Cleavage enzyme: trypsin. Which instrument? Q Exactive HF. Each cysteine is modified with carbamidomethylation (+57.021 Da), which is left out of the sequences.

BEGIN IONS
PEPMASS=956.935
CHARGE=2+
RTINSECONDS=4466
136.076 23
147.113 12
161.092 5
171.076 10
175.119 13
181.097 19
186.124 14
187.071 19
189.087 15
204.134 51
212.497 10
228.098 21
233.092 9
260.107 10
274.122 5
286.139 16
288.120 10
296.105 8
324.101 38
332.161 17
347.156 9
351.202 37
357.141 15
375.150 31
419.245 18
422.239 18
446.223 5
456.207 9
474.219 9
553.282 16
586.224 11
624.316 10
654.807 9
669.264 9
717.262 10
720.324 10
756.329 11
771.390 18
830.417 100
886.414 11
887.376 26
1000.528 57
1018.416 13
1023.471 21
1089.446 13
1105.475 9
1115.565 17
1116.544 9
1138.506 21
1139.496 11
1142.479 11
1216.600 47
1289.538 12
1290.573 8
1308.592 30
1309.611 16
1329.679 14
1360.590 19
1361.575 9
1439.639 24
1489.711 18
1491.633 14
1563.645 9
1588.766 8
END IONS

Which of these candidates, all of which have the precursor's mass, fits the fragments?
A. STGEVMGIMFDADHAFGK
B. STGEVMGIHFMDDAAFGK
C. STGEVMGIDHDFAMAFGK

The peptide is STGEVMGIDHDFAMAFGK (C). Matched b and y ions: 13 for A, 13 for B and 21 for C.

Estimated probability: 99%
Annotated peaks:
147.113,y1
204.134,y2
351.202,y3
422.239,y4
553.282,y5
624.316,y6
771.390,y7
886.414,y8
1023.471,y9
1138.506,y10
1308.592,y12
654.807,y12++
1439.639,y13
720.324,y13++
189.087,b2
375.150,b4
474.219,b5
1142.479,b11
1289.538,b12
1360.590,b13
1491.633,b14
186.124,y2-H2O
171.076,b2-H2O
228.098,b3-H2O
357.141,b4-H2O
456.207,b5-H2O
161.092,a2
347.156,a4
446.223,a5
187.071,int GE
274.122,int AMA
286.139,int GEV
288.120,int TGE
Likely co-fragmented peptide: YCVCITDGIPAQDMIR/2 at m/z 956.44, with y1 175.119, b2 324.101, y3 419.245, y7 830.417, y9 1000.528, y11 1216.600, y12 1329.679, y13 1489.711